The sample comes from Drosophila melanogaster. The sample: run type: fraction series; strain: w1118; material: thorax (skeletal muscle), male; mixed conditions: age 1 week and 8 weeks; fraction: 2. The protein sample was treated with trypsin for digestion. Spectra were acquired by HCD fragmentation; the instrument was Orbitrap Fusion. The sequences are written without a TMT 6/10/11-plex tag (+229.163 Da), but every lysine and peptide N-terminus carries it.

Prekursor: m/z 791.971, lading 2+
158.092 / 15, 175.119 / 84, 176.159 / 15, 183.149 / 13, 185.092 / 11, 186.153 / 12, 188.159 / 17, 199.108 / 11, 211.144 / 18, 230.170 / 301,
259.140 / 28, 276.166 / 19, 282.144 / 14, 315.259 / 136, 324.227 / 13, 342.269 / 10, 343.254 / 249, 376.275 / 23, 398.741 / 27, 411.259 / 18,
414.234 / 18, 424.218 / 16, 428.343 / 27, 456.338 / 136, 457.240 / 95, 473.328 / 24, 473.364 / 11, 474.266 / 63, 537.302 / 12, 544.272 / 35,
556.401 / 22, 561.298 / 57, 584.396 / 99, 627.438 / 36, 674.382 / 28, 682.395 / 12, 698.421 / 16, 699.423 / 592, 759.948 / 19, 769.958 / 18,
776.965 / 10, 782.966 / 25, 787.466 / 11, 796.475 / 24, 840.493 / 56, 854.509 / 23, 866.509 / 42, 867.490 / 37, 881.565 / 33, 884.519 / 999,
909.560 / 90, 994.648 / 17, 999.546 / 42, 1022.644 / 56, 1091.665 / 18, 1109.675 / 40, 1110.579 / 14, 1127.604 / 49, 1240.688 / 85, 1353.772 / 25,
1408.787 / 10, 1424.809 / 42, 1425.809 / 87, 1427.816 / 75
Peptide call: LLQDPLLSPTTR (99%)
Formula: C68[13C]4H124N17[15N]O21
Share of listed intensity explained: 86%
Bond coverage: 10 of 11
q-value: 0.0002
Species: Drosophila melanogaster
Precursor neutral mass: 1581.927 Da
Peak identities:
158.092 / 15 [y1-NH3], 175.119 / 84 [y1], 176.159 / 15 [unassigned], 183.149 / 13 [int(PL-CO)], 185.092 / 11 [int(SP)], 186.153 / 12 [unassigned], 188.159 / 17 [unassigned], 199.108 / 11 [int(PT)], 211.144 / 18 [int(PL)], 230.170 / 301 [intact tag],
259.140 / 28 [y2-NH3], 276.166 / 19 [y2], 282.144 / 14 [unassigned], 315.259 / 136 [a1], 324.227 / 13 [int(PLL)], 342.269 / 10 [unassigned], 343.254 / 249 [b1], 376.275 / 23 [unassigned], 398.741 / 27 [unassigned], 411.259 / 18 [int(PLLS)],
414.234 / 18 [unassigned], 424.218 / 16 [unassigned], 428.343 / 27 [a2], 456.338 / 136 [b2], 457.240 / 95 [y4-NH3], 473.328 / 24 [unassigned], 473.364 / 11 [unassigned], 474.266 / 63 [y4], 537.302 / 12 [unassigned], 544.272 / 35 [y5-NH3],
556.401 / 22 [a3], 561.298 / 57 [y5], 584.396 / 99 [b3], 627.438 / 36 [unassigned], 674.382 / 28 [y6], 682.395 / 12 [b4-NH3], 698.421 / 16 [unassigned], 699.423 / 592 [b4], 759.948 / 19 [unassigned], 769.958 / 18 [unassigned],
776.965 / 10 [unassigned], 782.966 / 25 [precursor-H2O++], 787.466 / 11 [y7], 796.475 / 24 [b5], 840.493 / 56 [unassigned], 854.509 / 23 [unassigned], 866.509 / 42 [y8-H2O], 867.490 / 37 [y8-NH3], 881.565 / 33 [a6], 884.519 / 999 [y8],
909.560 / 90 [b6], 994.648 / 17 [a7], 999.546 / 42 [y9], 1022.644 / 56 [b7], 1091.665 / 18 [b8-H2O], 1109.675 / 40 [b8], 1110.579 / 14 [y10-NH3], 1127.604 / 49 [y10], 1240.688 / 85 [y11], 1353.772 / 25 [unassigned],
1408.787 / 10 [unassigned], 1424.809 / 42 [unassigned], 1425.809 / 87 [unassigned], 1427.816 / 75 [unassigned]